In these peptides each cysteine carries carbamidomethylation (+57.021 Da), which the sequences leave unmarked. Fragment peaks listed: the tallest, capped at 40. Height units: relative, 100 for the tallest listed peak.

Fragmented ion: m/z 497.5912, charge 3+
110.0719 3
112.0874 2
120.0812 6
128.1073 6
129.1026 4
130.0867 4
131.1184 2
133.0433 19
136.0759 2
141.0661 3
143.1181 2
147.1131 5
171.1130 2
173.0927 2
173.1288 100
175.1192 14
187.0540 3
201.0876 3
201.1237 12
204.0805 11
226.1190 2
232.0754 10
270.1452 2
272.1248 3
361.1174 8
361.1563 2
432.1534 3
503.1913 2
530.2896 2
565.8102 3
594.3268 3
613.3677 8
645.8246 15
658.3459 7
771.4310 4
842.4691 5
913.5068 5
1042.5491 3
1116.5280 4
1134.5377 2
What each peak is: 175.1192 (y1) | 530.2896 (y9^2) | 565.8102 (y10^2) | 645.8246 (y11^2) | 201.1237 (b2) | 361.1563 (b3) | 658.3459 (y5-NH3) | 771.4310 (y6-NH3) | 842.4691 (y7-NH3) | 913.5068 (y8-NH3) | 1042.5491 (y9-NH3) | 173.1288 (a2) | 173.0927 (int AE-CO) | 201.0876 (int AE) | 204.0805 (int CA-CO) | 232.0754 (int CA) | 272.1248 (int AEA) | 361.1174 (int CAE) | 432.1534 (int CAEA) | 112.0874 (immonium R-NH3) | 133.0433 (immonium C(cam))
Peptide matches:
  SICAEAALCALRR | 0.90
Mods: only the fixed ones | Theoretical neutral mass: 1489.7494 Da | Error: +1.6 ppm | Explained intensity: 79% | Species: Homo sapiens | Order not fixed by the main ion series: S1-I2, E5-R12

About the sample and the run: Organism(s): Homo sapiens. The sample: strain: HEK293T; material: cells; method: Q Exactive, data-dependent MS/MS. Digestion: trypsin. MS/MS fragmentation: HCD.